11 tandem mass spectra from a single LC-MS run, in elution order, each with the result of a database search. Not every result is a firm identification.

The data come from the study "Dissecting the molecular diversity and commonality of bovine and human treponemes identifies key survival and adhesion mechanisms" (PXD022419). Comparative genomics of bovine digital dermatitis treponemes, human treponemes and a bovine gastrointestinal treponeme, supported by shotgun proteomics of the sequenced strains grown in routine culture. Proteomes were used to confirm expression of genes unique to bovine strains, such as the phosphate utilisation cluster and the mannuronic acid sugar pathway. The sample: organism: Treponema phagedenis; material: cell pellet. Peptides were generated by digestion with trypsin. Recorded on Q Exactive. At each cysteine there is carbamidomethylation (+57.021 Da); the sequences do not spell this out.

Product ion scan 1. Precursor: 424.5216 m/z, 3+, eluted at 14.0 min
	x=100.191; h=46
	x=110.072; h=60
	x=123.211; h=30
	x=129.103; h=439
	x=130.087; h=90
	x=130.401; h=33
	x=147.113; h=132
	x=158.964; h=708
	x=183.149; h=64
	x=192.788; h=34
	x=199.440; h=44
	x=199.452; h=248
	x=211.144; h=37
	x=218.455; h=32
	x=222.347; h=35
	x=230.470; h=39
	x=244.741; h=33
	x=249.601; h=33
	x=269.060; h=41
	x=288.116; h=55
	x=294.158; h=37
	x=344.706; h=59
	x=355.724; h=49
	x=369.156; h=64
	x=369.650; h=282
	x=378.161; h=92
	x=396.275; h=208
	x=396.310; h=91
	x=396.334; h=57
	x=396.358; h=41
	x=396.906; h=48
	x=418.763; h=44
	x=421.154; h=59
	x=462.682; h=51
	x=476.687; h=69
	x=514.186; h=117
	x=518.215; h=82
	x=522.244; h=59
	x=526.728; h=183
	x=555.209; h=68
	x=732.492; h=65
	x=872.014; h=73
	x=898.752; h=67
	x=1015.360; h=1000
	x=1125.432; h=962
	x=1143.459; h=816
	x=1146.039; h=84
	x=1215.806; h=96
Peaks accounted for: nothing assigned
Potential peptides: unassigned

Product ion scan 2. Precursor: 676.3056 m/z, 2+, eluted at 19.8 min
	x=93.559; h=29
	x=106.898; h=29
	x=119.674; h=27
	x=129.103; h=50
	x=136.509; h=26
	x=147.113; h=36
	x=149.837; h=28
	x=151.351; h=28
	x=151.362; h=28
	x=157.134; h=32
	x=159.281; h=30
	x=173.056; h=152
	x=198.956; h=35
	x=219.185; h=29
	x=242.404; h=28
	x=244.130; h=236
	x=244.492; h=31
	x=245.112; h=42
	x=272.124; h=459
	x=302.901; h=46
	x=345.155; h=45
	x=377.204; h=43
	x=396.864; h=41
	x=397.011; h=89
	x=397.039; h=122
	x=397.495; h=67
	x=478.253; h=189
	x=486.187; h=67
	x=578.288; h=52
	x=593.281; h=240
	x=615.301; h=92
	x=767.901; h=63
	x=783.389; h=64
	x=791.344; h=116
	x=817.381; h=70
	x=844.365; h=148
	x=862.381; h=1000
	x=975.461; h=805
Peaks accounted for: nothing assigned
Potential peptides: not identified

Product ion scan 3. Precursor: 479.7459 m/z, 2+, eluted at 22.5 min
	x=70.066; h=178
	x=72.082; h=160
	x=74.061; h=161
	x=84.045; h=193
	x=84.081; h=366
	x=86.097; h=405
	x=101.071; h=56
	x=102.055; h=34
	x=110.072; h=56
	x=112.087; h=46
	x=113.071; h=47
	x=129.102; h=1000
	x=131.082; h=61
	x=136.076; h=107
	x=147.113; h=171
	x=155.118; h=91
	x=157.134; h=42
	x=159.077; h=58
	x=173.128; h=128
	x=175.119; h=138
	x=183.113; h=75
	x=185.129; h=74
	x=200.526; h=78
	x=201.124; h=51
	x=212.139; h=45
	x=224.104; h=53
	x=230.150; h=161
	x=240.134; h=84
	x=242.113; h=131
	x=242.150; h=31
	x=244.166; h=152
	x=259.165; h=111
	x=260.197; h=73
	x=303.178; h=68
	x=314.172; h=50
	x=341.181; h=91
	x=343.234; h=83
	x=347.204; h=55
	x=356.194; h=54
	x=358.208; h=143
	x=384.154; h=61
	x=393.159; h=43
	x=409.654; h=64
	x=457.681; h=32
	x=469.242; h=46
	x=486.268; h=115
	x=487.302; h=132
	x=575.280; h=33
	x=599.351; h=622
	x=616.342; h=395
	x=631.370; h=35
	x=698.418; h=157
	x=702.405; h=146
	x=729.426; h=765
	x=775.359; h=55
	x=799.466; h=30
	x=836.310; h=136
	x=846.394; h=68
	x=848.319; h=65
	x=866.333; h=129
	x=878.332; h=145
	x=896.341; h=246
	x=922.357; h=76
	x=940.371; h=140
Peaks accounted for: nothing assigned
Potential peptides: unidentified
Seems to contain ions of: ASTVLQNPK, charge 2, m/z 479.27; its peaks: 147.113 y1, 159.077 b2, 244.166 y2, 358.208 y3, 486.268 y4, 599.351 y5, 698.418 y6, 799.466 y7

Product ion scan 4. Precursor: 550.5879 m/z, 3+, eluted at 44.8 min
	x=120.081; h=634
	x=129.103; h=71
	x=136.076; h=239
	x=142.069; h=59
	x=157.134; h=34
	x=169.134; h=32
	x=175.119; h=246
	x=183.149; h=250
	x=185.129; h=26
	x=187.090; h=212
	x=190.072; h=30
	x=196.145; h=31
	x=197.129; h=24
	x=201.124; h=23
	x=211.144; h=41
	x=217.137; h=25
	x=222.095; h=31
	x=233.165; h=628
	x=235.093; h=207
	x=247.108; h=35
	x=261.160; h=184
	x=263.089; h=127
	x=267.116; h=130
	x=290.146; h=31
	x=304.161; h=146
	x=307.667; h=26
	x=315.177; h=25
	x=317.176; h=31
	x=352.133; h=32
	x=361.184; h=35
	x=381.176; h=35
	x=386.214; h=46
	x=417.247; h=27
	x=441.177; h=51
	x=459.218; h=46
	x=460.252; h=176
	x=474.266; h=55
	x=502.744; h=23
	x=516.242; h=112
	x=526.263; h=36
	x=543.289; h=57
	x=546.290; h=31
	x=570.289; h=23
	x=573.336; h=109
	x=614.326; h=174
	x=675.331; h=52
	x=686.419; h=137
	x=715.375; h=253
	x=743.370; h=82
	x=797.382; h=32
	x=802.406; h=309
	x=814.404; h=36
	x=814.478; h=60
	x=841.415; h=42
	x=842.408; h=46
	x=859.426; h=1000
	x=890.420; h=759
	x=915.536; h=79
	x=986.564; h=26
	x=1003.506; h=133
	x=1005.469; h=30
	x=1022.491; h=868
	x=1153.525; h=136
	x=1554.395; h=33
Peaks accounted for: nothing assigned
Potential peptides: not identified
Seems to contain ions of: LATQLVLGER, charge 2, m/z 550.33; its peaks: 175.119 y1, 185.129 b2, 304.161 y2, 361.184 y3, 474.266 y4, 573.336 y5, 686.419 y6, 814.478 y7, 986.564 y9

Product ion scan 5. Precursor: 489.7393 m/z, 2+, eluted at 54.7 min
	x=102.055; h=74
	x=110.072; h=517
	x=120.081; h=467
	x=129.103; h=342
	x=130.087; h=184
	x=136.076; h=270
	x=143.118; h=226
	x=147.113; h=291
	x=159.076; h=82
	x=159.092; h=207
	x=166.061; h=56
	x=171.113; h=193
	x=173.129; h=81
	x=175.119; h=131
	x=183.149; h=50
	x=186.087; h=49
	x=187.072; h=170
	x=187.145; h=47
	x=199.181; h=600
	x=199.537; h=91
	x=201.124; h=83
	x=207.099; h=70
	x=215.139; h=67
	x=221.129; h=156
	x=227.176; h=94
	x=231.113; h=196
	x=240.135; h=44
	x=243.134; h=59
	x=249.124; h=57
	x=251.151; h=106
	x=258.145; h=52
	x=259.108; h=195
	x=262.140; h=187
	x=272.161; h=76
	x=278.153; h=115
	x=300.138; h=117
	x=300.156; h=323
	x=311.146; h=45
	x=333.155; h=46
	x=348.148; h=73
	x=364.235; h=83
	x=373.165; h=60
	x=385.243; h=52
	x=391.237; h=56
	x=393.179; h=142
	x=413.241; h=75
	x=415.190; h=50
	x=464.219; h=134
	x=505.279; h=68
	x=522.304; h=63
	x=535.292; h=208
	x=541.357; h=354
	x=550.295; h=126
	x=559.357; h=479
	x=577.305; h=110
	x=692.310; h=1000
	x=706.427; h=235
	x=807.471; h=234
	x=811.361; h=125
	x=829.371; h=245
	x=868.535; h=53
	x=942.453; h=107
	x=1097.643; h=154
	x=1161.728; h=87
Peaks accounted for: 147.113 y1 +K, 278.153 y2 +M, 391.237 y3 +L, 535.292 y5 +GS, 259.108 b2 +(-17.03)-QF, 129.103 y1-18, 130.087 y1-17, 231.113 a2, 120.081 immonium F
Potential peptides:
  (-17.03)-QFGQGSLMK [85%]
  something else [15%]
Mods: cyclisation to pyroglutamate on the N-terminus
Mass error: -0.0 ppm
Order taken from the database: Q1-F2, G3-Q4, G5-S6

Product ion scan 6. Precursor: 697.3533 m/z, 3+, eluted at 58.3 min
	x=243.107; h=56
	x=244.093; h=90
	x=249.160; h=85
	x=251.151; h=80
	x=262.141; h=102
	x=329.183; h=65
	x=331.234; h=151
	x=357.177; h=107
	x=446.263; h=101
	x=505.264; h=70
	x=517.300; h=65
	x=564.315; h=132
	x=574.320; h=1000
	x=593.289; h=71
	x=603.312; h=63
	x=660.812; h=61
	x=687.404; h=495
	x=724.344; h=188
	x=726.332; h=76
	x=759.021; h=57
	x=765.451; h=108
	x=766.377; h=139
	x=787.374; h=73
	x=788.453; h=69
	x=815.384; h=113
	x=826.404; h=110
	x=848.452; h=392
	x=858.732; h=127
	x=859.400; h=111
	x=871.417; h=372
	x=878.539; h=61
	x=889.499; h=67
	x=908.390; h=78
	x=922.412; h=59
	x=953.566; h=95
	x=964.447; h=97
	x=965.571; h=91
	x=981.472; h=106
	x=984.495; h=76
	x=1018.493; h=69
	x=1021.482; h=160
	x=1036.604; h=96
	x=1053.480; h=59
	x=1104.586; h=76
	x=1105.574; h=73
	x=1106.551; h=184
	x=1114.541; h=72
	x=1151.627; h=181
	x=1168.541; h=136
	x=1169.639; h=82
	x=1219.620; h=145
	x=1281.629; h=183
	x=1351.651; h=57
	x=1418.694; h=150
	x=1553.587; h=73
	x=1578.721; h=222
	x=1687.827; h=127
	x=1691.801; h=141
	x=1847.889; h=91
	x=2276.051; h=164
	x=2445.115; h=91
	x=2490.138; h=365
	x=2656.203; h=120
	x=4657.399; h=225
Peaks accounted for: nothing assigned
Potential peptides: none found

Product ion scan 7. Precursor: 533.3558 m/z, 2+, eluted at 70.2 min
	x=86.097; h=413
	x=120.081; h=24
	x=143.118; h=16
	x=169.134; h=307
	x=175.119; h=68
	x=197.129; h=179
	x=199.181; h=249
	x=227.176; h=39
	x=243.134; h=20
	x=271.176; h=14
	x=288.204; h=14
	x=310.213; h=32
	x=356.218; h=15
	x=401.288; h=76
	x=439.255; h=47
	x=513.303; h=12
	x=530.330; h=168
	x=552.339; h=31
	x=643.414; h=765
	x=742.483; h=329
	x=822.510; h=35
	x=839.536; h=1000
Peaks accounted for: 175.119 y1 +R, 288.204 y2 +L, 401.288 y3 +L, 530.330 y4 +E, 643.414 y5 +I, 742.483 y6 +V, 839.536 y7 +P, 227.176 b2 +II, 271.176 y2-17, 513.303 y4-17, 822.510 y7-17, 199.181 a2, 169.134 internal PV-28, 197.129 internal PV, 243.134 internal IE, 310.213 internal IPV, 356.218 internal IEL, 439.255 internal PVIE, 552.339 internal PVIEL, 86.097 immonium L/I
Potential peptides:
  IIPVIELLR [99%]
Mods: none
Mass error: +1.2 ppm
Order taken from the database: none

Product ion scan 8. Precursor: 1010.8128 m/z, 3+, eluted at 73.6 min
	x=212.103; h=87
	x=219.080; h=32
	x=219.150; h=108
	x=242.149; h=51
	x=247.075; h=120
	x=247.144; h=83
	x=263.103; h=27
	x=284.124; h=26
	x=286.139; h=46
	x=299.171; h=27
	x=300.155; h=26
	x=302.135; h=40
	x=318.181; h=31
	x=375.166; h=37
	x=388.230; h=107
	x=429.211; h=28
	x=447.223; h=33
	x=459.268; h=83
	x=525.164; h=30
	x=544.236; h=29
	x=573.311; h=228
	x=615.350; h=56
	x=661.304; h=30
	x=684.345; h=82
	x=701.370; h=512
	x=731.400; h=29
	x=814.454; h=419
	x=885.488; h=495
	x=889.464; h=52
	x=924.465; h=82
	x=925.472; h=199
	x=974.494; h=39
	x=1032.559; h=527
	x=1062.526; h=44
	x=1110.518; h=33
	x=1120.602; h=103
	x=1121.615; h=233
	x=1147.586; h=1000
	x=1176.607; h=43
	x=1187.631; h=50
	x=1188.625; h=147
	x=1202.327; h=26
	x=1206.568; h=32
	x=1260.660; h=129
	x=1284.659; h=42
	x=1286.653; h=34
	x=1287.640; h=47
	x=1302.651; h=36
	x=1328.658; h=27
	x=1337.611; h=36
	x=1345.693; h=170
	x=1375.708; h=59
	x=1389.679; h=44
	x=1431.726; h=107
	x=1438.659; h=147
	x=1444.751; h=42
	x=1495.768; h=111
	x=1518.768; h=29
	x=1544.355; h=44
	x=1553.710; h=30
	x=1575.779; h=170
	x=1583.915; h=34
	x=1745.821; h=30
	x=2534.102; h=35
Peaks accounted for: nothing assigned
Potential peptides: no confident match

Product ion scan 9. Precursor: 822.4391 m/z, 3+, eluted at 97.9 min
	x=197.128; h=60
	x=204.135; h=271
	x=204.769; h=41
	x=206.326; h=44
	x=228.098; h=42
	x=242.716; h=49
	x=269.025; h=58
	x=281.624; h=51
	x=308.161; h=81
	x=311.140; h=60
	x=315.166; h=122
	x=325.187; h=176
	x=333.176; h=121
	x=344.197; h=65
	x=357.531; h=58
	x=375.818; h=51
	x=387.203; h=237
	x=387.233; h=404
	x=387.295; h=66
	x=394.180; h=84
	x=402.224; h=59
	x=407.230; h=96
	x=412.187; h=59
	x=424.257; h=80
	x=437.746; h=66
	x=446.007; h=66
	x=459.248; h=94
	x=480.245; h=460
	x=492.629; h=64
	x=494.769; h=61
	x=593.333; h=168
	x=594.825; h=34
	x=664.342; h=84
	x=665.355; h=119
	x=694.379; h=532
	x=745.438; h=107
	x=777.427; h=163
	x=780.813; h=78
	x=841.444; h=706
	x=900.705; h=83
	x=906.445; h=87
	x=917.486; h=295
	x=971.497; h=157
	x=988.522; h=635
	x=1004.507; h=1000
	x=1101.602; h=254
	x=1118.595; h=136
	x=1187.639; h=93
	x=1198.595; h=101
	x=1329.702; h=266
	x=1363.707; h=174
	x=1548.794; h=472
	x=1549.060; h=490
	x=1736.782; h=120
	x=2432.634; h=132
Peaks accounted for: nothing assigned
Potential peptides: unassigned
Seems to contain ions of: NPIVLHAGDALSGTLYFTLFEGK, charge 3, m/z 821.77; its peaks: 204.135 y2, 325.187 b3, 333.176 y3, 424.257 b4, 480.245 y4, 593.333 y5, 694.379 y6, 745.438 b7, 841.444 y7, 917.486 b9, 988.522 b10, 1004.507 y8, 1101.602 b11

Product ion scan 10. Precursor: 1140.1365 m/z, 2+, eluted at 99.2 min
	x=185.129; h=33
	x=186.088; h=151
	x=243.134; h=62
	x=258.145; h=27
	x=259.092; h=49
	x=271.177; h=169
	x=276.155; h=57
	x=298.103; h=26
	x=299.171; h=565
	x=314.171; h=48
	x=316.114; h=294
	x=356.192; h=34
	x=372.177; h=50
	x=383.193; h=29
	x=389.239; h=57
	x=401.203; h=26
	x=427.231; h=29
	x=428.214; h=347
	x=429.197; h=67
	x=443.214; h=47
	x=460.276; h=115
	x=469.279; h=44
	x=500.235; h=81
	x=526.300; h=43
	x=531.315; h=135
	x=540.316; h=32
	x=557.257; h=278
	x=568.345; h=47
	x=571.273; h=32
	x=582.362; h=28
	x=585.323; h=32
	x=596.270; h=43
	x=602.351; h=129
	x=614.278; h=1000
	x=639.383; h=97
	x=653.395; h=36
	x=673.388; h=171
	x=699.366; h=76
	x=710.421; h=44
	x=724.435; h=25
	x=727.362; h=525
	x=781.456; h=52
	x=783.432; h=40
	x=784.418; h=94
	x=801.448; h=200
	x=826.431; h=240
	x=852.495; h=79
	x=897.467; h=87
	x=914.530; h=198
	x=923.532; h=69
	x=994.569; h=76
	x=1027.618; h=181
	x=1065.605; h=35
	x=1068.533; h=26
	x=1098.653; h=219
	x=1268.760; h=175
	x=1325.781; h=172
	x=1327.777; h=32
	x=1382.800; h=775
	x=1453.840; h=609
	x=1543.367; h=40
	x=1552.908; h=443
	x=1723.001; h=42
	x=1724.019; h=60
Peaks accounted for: nothing assigned
Potential peptides: no peptide assigned

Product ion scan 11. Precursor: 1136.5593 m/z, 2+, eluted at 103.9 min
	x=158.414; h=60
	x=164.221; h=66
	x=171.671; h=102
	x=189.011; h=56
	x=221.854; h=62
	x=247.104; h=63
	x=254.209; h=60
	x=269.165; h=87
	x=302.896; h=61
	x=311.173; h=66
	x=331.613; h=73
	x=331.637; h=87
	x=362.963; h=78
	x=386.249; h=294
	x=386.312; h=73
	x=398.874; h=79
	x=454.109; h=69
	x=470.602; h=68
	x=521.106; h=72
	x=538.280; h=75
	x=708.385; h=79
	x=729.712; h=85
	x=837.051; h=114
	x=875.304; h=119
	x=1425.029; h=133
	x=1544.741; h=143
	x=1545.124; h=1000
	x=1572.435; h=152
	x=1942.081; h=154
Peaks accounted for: nothing assigned
Potential peptides: no peptide assigned